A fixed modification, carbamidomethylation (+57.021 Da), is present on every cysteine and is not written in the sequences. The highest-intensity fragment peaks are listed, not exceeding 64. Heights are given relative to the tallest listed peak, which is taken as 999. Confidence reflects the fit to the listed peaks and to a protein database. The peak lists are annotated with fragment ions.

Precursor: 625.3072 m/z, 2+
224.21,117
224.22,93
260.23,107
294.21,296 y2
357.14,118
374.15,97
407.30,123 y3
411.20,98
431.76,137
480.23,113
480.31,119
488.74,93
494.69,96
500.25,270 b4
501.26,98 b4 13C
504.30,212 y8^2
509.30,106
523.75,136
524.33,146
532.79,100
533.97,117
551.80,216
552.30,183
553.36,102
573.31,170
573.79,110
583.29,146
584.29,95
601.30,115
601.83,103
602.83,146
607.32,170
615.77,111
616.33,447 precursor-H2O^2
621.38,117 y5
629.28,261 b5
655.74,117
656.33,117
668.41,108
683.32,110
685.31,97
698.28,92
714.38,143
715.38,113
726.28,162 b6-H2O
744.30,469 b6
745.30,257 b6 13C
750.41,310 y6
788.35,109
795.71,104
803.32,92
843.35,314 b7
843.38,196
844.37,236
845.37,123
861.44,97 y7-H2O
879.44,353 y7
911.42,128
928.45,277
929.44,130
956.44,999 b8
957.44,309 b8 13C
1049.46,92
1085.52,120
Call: [Gln->pyro-Glu]-QMKEEDVLKF 99%
PTMs: cyclisation to pyroglutamate on the N-terminus
Chemical formula: C56H88N12O18S
Precursor mass error: -4.9 ppm
Explained intensity: 46%
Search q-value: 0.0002

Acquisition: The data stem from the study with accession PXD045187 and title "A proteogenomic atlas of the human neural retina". Organism(s): Homo sapiens. Experimental condition: material: neural retina; clinical group: healthy (no visual impairment). For digestion, chymotrypsin was used. Analysis was carried out on timsTOF Pro 2. The fragment scans are low resolution (about ±0.5 m/z).